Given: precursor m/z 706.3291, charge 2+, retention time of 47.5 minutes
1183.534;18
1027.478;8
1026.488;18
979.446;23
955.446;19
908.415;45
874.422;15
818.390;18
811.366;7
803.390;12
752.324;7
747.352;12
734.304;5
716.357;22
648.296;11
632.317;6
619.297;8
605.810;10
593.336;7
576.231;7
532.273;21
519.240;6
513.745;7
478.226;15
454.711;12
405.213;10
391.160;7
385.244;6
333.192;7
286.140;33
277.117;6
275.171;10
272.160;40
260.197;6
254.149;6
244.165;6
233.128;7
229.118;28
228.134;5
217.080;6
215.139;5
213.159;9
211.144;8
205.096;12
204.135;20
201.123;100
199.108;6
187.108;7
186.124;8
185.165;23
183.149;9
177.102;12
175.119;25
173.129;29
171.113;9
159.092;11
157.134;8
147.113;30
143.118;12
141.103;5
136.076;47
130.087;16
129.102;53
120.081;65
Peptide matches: {"DIGFAPYGEEWK": 0.99}
Molecular formula: C67H90N14O20
Matched intensity: 53%
Cleavages seen: 8 of 11
Explained peaks:
* 120.081 = immonium F
* 129.102 = y1-H2O
* 130.087 = y1-NH3
* 136.076 = immonium Y
* 143.118 = internal-IG-CO
* 147.113 = y1
* 159.092 = immonium W
* 171.113 = internal-IG
* 177.102 = internal-GF-CO
* 201.123 = a2
* 205.096 = internal-GF
* 229.118 = b2
* 286.140 = b3
* 333.192 = y2
* 454.711 = y7²⁺
* 576.231 = internal-PYGEE
* 648.296 = y5
* 811.366 = y6
* 908.415 = y7
* 979.446 = y8
* 1183.534 = y10

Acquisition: The biological material was derived from Arabidopsis thaliana. Enzymatic digestion was performed using trypsin. Recorded with HCD fragmentation (instrument: Orbitrap Exploris 480).